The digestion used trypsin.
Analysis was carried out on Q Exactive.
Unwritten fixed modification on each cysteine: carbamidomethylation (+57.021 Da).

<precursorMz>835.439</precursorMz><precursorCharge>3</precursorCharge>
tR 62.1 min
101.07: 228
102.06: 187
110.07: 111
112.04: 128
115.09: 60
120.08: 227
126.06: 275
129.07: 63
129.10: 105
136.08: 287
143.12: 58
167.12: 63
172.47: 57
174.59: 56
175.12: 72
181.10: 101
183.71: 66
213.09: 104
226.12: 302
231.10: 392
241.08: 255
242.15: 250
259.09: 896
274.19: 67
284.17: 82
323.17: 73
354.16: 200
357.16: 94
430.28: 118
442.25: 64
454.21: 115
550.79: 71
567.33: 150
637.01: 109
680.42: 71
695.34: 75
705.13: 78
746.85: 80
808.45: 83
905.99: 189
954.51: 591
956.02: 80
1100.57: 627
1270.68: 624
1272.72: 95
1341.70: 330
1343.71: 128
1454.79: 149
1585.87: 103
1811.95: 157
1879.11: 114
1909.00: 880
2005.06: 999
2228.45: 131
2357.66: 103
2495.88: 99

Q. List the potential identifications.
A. {"EEIQPPPQMIAGIGAEYIHGVVR": "secure"}

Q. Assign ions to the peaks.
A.
2005.06  y19
259.09  b2
1100.57  y10
1270.68  y12
954.51  y18²⁺
231.10  a2
1341.70  y13
226.12  internal QP
136.08  Imm-Y
241.08  b2-H2O
242.15  internal IQ
101.07  Imm-Q
354.16  b3-H2O
905.99  y17²⁺
102.06  a1
567.33  y5
1454.79  y14
430.28  y4
454.21  internal PPQM
110.07  Imm-H
1585.87  y15
357.16  internal PQM
284.17  y5²⁺
323.17  internal QPP
175.12  y1
550.79  y10²⁺
680.42  y6
274.19  y2
129.07  internal AG

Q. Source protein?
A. Purine-binding chemotaxis protein (cheW-2, S6A4K9, Treponema pedis), residues 120 to 142.

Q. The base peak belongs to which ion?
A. The m/z 2005.06 peak is y19, meaning the last 19 residues (PPPQMIAGIGAEYIHGVVR), charge 1+.